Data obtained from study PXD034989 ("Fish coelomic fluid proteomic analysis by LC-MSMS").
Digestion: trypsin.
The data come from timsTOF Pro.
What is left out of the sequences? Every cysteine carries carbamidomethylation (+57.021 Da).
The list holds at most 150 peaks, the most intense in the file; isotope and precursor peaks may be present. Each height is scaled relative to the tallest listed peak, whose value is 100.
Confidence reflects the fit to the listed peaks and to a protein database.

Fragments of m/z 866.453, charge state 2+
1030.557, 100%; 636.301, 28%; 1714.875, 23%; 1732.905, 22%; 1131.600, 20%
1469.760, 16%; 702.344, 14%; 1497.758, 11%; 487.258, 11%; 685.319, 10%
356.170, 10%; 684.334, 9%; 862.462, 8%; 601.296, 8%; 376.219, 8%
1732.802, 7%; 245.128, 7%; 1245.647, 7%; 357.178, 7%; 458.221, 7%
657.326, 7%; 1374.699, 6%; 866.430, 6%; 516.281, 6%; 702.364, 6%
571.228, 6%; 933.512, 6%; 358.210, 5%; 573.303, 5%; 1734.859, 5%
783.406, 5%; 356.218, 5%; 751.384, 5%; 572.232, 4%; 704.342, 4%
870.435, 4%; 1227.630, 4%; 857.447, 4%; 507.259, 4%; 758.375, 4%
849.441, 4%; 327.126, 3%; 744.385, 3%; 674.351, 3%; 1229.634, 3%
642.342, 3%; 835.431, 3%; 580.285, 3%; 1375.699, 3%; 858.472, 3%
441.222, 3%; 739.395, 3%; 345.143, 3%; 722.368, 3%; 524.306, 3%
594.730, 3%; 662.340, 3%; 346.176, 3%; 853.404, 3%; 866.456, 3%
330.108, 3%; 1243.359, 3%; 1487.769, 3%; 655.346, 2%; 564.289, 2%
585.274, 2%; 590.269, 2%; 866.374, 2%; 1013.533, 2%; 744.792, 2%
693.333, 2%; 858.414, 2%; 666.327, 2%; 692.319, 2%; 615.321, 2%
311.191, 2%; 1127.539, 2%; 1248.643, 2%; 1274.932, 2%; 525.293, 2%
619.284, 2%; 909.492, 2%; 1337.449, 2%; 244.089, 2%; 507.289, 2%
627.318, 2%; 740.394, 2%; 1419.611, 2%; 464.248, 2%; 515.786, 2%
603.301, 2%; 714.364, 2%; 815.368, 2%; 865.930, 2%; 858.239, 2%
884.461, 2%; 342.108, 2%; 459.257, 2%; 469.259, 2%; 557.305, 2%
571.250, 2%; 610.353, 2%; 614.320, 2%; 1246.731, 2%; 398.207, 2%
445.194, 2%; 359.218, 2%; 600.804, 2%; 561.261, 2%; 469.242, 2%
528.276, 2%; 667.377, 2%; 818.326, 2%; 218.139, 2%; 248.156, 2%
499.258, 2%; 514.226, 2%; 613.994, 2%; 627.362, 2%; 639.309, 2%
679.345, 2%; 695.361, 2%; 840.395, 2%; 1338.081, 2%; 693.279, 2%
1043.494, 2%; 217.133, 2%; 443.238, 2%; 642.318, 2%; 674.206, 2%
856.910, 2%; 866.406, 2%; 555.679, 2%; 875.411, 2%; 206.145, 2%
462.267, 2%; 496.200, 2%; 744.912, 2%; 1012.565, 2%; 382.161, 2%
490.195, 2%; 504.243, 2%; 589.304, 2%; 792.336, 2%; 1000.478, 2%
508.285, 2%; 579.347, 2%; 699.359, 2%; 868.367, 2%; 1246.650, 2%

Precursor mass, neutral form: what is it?
Neutral mass: 1730.891 Da; formula: (m/z − 1.00728) × 2.

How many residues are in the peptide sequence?
15 amino acid residues.

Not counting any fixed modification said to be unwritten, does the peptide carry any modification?
No, none.

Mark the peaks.
217.133 = a2 | 245.128 = b2 | 248.156 = y2 | 356.218 = internal LLE | 357.178 = internal LEN | 358.210 = b3 | 376.219 = y3 | 458.221 = internal LENT | 469.242 = b4-H2O | 487.258 = b4 | 490.195 = internal EMQT | 507.259 = y4 | 515.786 = y9++ | 524.306 = internal PALIE | 557.305 = y10-H2O++ | 573.303 = a5 | 601.296 = b5 | 614.320 = y11-H2O++ | 619.284 = y5-NH3 | 636.301 = y5 | 655.346 = internal PALIEM | 674.351 = a6 | 679.345 = y12-NH3++ | 684.334 = b6-H2O | 685.319 = b6-NH3 | 702.344 = b6 | 744.385 = y13++ | 853.404 = b8-NH3 | 857.447 = precursor-H2O++ | 862.462 = y7 | 866.456 = precursor++ | 870.435 = b8 | 933.512 = y8 | 1012.565 = y9-H2O | 1013.533 = y9-NH3 | 1030.557 = y9 | 1131.600 = y10 | 1227.630 = y11-H2O | 1245.647 = y11 | 1246.650 = y11 M+1 | 1374.699 = y12 | 1375.699 = y12 M+1 | 1469.760 = y13-H2O | 1487.769 = y13

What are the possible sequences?
MLLENTPALIEMQTK, probability 99%

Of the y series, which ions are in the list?
y2, y3, y4, y5, y7, y8, y9, y10, y11, y12 and y13.

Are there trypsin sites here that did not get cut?
None were missed.

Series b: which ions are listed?
b2, b3, b4, b5, b6 and b8.